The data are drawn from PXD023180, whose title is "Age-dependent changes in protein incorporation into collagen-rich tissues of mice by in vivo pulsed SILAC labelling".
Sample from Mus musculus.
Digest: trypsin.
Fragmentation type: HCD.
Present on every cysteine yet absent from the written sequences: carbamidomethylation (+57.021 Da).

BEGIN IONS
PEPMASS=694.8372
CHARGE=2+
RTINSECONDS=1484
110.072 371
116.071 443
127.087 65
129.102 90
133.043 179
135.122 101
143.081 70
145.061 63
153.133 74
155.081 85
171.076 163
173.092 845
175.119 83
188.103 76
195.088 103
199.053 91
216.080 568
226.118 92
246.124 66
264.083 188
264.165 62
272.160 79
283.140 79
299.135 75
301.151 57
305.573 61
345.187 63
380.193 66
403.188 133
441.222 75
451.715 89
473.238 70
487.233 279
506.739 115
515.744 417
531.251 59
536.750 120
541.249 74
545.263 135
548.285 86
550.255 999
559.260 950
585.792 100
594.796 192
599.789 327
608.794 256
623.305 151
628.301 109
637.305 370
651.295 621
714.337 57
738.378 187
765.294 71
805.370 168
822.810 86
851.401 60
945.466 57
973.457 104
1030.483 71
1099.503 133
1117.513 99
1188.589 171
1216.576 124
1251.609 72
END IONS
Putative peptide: HGNRGEPGPAGSVGP
How sure: 99%
Mods: none
Calculated mass: 1387.6593 Da
Precursor error: +0.4 ppm
Explained intensity: 72%
Bond coverage: 10 of 14
Organism: Mus musculus
Precursor neutral mass: 1387.660 Da
Residues whose order the peaks leave open: N3-E6, P7-G8
Identified fragments: b12-H2O++ at 550.255, b12++ at 559.260, y2+ at 173.092, b6+ at 651.295, y1+ at 116.071, b11++ at 515.744, imm H at 110.072, b14++ at 637.305, b13-H2O++ at 599.789, b10++ at 487.233, b13++ at 608.794, y9+ at 738.378, a13+ at 1188.589, b8+ at 805.370, a6+ at 623.305, b8++ at 403.188, b12-H2O+ at 1099.503, b13+ at 1216.576, b11-H2O++ at 506.739, b14-H2O++ at 628.301, b10+ at 973.457, b2+ at 195.088, b12+ at 1117.513, GPA internal at 226.118, b9++ at 451.715, y2-H2O+ at 155.081, y3+ at 272.160, GPAG internal at 283.140, y14+ at 1251.609, b11+ at 1030.483, PGPAG internal at 380.193, GS internal at 145.061, GSVG internal at 301.151, a10+ at 945.466